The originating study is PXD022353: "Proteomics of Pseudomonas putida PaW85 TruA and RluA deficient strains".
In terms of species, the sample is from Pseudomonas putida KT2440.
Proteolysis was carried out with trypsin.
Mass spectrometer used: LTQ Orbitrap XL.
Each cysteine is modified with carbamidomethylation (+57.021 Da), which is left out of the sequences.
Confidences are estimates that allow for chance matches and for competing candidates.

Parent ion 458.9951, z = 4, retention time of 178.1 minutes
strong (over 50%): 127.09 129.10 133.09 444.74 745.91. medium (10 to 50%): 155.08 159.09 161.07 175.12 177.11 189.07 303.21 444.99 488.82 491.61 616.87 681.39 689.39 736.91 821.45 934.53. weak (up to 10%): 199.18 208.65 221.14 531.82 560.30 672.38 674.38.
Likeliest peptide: GPGMEEGLKIFEEIKR
Estimated probability: 99%
Other contenders: none
PTMs: none; Chemical formula: C81H133N21O25S; Precursor mass error: +0.6 ppm; Explained intensity: 61%; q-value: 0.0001; Precursor neutral mass: 1831.951 Da
Interpreted peaks: a2 = 127.09; b2 = 155.08; int. GM-CO = 161.07; y1 = 175.12; int. GM = 189.07; y3²⁺ = 208.65; y2 = 303.21; y15⁴⁺ = 444.74; y15⁴⁺ 13C = 444.99; y8²⁺ = 531.82; y14³⁺ = 560.30; y10²⁺ = 616.87; y11-H2O²⁺ = 672.38; y5 = 674.38; y11²⁺ = 681.39; y12-H2O²⁺ = 736.91; y12²⁺ = 745.91; y6 = 821.45; y7 = 934.53